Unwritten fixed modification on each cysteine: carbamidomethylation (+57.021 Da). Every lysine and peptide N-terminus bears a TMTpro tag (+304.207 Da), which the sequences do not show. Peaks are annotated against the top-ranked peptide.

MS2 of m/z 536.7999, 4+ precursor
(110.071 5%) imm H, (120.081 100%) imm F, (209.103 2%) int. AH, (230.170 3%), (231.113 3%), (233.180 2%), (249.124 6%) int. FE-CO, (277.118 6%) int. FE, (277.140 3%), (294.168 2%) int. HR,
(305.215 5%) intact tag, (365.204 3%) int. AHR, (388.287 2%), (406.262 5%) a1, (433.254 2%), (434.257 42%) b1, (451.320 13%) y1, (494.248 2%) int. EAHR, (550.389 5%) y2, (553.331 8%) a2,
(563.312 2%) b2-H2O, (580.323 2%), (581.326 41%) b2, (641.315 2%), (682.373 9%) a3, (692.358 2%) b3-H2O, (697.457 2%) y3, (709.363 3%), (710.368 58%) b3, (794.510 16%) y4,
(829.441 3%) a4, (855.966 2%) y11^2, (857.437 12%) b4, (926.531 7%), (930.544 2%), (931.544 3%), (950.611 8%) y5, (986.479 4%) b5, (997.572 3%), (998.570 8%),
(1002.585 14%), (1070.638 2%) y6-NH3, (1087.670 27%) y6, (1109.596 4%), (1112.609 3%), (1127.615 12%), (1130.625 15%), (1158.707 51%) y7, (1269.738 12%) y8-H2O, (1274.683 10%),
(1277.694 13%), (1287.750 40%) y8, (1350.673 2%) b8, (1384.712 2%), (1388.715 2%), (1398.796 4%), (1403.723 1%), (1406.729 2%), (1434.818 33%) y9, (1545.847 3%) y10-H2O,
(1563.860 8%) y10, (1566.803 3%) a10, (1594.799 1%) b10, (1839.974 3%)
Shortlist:
  EFEFEAHRPFVK, 0.99
Molecular formula: C89[13C]14H152N20[15N]4O25; Precursor mass error: -0.3 ppm; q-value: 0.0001; Protein: Sodium channel regulatory subunit beta-3 (Scn3b, Q9JK00); Residues: 125-136; Order not shown by the fragments: none

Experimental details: Material from Rattus norvegicus was analysed. Sample details: material: hippocampus; time: aged (70 weeks old at start); tmt mix: ethanol gavage and water gavage rats; fraction: 3. The peptides come from proteins digested with trypsin. Spectrometer: Q Exactive HF.